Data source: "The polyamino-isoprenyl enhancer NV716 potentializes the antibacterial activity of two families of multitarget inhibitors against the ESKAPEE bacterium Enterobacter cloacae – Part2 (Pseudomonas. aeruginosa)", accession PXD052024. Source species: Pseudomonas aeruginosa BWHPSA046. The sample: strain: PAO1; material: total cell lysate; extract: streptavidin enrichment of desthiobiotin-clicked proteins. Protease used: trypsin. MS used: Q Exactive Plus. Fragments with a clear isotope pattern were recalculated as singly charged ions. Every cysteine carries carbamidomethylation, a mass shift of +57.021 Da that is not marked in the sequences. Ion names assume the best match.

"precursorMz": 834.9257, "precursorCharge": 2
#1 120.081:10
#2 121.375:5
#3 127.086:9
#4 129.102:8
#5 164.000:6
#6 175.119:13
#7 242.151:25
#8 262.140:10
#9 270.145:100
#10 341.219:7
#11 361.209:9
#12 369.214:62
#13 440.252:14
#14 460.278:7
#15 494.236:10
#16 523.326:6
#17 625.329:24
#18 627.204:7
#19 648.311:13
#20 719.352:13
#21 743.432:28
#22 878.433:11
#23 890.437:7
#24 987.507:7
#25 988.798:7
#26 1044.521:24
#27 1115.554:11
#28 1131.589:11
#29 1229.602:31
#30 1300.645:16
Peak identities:
262.140  y2 +DK
361.209  y3 +V
460.278  y4 +V
743.432  y7 +PSV
987.507  y9 +DE
1044.521  y10 +G
1115.554  y11 +A
1229.602  y12 +N
1300.645  y13 +A
270.145  b2 +(fo)-QI
369.214  b3 +V
440.252  b4 +A
625.329  b6 +NA
129.102  y1-H2O
242.151  a2
341.219  a3
Top hit: (fo)-QIVANAGDEPSVVVDK
Estimated probability: 0.90
Other contenders: none
Modifications: formylation on the N-terminus | Formula: C71H117N19O27 | Error: +0.1 ppm | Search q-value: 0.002 | From protein: Chaperonin GroEL (groEL, P30718) | Position in protein: 453-468 | Protein's organism: Pseudomonas aeruginosa | Residues the ladder does not order: Q1-I2, D8-E9, P10-V12, D15-K16